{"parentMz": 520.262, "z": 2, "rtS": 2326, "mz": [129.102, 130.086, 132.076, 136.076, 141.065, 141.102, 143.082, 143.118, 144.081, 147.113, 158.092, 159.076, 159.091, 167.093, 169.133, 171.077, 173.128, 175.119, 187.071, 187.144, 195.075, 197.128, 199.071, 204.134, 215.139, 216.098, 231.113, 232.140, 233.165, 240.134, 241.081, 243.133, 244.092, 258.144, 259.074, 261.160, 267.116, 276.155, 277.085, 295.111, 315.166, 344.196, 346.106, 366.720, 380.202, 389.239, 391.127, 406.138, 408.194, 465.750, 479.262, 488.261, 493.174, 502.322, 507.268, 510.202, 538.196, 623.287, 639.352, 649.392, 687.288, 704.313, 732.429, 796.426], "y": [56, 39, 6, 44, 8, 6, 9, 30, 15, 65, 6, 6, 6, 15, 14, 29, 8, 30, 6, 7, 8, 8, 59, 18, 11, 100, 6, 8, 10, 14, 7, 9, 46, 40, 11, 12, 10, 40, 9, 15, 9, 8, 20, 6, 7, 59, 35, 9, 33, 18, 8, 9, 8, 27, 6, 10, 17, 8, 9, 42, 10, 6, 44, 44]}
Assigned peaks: 147.113 = y1, 276.155 = y2, 389.239 = y3, 502.322 = y4, 649.392 = y5, 796.426 = y6, 244.092 = b2, 391.127 = b3, 538.196 = b4, 129.102 = y1-18, 130.086 = y1-17, 258.144 = y2-18, 732.429 = y6-64, 216.098 = a2, 510.202 = a4, 488.261 = parent-64(2+), 215.139 = int(LE-28), 233.165 = int(FI-28), 243.133 = int(LE), 259.074 = int(EM[Oxidation]-18), 261.160 = int(FI), 267.116 = int(M[Oxidation]F-28), 277.085 = int(EM[Oxidation]), 295.111 = int(M[Oxidation]F), 408.194 = int(M[Oxidation]FI)
Best match: [Carbamidomethyl]-GEM[Oxidation]FILEK
P(correct): 70%
Close rivals: something else [30%]

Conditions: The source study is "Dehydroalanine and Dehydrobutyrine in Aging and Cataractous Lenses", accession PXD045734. The sample analysed here came from Homo sapiens. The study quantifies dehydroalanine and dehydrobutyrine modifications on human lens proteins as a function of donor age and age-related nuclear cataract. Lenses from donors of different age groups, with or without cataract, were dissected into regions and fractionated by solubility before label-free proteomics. Experimental condition: material: lens fiber cells; extract: urea-insoluble fraction; lens region: outer nucleus. Protein digestion was performed with trypsin. Data were collected with HCD fragmentation on Q Exactive.